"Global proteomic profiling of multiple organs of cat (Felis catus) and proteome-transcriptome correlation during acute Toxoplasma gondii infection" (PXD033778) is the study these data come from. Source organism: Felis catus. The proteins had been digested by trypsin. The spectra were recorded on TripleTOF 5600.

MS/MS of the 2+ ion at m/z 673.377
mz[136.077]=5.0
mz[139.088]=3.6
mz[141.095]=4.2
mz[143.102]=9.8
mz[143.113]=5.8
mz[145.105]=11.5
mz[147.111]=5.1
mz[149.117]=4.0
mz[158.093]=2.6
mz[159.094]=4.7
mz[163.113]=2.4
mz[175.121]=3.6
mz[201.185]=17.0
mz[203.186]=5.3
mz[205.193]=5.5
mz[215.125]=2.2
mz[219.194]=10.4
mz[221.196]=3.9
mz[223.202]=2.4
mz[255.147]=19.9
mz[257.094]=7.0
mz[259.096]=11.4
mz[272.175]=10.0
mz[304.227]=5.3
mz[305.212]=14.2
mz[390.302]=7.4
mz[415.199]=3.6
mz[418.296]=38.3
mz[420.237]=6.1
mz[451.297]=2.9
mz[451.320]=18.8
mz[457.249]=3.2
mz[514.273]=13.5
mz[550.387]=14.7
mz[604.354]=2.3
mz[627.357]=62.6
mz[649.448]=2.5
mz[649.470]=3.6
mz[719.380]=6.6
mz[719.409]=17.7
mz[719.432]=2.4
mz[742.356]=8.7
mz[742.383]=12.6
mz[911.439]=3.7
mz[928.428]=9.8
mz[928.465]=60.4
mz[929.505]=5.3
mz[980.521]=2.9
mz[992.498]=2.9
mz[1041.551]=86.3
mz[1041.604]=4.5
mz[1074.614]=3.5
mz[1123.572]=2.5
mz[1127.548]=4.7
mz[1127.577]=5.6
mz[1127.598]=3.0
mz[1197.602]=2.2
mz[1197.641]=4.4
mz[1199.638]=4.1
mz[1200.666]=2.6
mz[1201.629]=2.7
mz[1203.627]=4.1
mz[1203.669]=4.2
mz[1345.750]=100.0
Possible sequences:
1. (itraq8)-LWDIGGQPR - possible
2. (itraq8)-IWDIGGQPR - possible
Observed mass: 1344.739 Da
Assigned peaks under the best match:
mz[136.077]=5.0 none
mz[139.088]=3.6 none
mz[141.095]=4.2 none
mz[143.102]=9.8 none
mz[143.113]=5.8 none
mz[145.105]=11.5 none
mz[147.111]=5.1 none
mz[149.117]=4.0 none
mz[158.093]=2.6 y1-NH3
mz[159.094]=4.7 W immonium
mz[163.113]=2.4 none
mz[175.121]=3.6 y1
mz[201.185]=17.0 none
mz[203.186]=5.3 none
mz[205.193]=5.5 none
mz[215.125]=2.2 none
mz[219.194]=10.4 none
mz[221.196]=3.9 none
mz[223.202]=2.4 none
mz[255.147]=19.9 y2-NH3
mz[257.094]=7.0 none
mz[259.096]=11.4 none
mz[272.175]=10.0 y2
mz[304.227]=5.3 none
mz[305.212]=14.2 intact tag
mz[390.302]=7.4 a1
mz[415.199]=3.6 internal WDI
mz[418.296]=38.3 b1
mz[420.237]=6.1 none
mz[451.297]=2.9 none
mz[451.320]=18.8 none
mz[457.249]=3.2 y4
mz[514.273]=13.5 y5
mz[550.387]=14.7 none
mz[604.354]=2.3 none
mz[627.357]=62.6 y6
mz[649.448]=2.5 none
mz[649.470]=3.6 none
mz[719.380]=6.6 none
mz[719.409]=17.7 b3
mz[719.432]=2.4 none
mz[742.356]=8.7 none
mz[742.383]=12.6 y7
mz[911.439]=3.7 y8-NH3
mz[928.428]=9.8 none
mz[928.465]=60.4 y8
mz[929.505]=5.3 none
mz[980.521]=2.9 none
mz[992.498]=2.9 none
mz[1041.551]=86.3 none
mz[1041.604]=4.5 none
mz[1074.614]=3.5 none
mz[1123.572]=2.5 none
mz[1127.548]=4.7 none
mz[1127.577]=5.6 none
mz[1127.598]=3.0 none
mz[1197.602]=2.2 none
mz[1197.641]=4.4 none
mz[1199.638]=4.1 none
mz[1200.666]=2.6 none
mz[1201.629]=2.7 none
mz[1203.627]=4.1 none
mz[1203.669]=4.2 none
mz[1345.750]=100.0 parent